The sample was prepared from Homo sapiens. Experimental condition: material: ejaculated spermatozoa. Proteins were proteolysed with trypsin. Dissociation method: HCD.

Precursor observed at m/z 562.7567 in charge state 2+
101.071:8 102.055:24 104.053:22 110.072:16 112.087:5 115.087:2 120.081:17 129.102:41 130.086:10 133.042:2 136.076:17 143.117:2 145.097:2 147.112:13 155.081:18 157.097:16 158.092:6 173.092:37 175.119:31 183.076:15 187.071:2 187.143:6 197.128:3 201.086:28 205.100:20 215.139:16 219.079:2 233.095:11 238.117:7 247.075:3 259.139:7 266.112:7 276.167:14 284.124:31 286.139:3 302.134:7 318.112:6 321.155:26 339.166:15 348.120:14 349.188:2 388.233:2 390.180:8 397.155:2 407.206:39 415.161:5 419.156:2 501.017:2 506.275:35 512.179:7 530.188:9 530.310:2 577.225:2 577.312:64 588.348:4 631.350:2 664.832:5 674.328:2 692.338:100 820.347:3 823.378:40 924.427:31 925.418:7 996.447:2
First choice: EATMDAVMTR
Assignment confidence: 99%
Mods: none
Molecular formula: C44H77N13O17S2
Error: -1.2 ppm
Matched intensity: 68%
Bond coverage: 8 of 9
Protein: Cilia- and flagella-associated protein 45 (CFAP45, Q9UL16)
Species: Homo sapiens
Measured neutral mass: 1123.499 Da
Order taken from the database: E1-A2
Ions assigned:
175.119 y1
276.167 y2
407.206 y3
506.275 y4
577.312 y5
692.338 y6
823.378 y7
924.427 y8
201.086 b2
302.134 b3
158.092 y1-17
259.139 y2-17
390.180 y3-17
674.328 y6-18
183.076 b2-18
284.124 b3-18
415.161 b4-18
530.188 b5-18
102.055 a1
173.092 a2
187.071 int(DA)
205.100 int(TM-28)
219.079 int(MD-28)
233.095 int(TM)
247.075 int(MD)
286.139 int(DAV)
318.112 int(MDA)
348.120 int(TMD)
419.156 int(ATMD)
104.053 immonium M
112.087 immonium R-17